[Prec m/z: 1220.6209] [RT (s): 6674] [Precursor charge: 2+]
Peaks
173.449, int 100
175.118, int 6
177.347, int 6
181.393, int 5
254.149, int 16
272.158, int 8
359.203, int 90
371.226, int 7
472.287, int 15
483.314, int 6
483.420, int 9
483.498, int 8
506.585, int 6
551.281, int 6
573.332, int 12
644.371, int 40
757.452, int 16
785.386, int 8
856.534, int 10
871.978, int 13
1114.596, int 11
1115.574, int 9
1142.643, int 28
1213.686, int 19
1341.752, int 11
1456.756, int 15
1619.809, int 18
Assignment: ASIVEGTYYDQAGTQVIATIPSR, very high
Chemical formula: C107H170N28O37
Monoisotopic mass: 2439.2282 Da
Intensity explained: 62%
Bond coverage: 14 of 22
Protein match: Large ribosomal subunit protein uL10 (rplJ, A0ABV1D9T0)
Location: 109-131
Neutral mass: 2439.227 Da
Stretches of unproven order: A1-I3, E5-Y8, G13-Q15, P21-S22
Assignments:
175.118 → y1
359.203 → y3
472.287 → y4
573.332 → y5
644.371 → y6
757.452 → y7
856.534 → y8
1142.643 → y11
1213.686 → y12
1341.752 → y13
1456.756 → y14
1619.809 → y15
272.158 → b3
371.226 → b4
254.149 → b3-H2O

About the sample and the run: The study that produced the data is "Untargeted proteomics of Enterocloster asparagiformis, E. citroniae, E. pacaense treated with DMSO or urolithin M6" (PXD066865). Sample details: material: cell lysate; treatment: vehicle (DMSO); time: 4 h. Digestion: trypsin. The measurements were made on Orbitrap Fusion.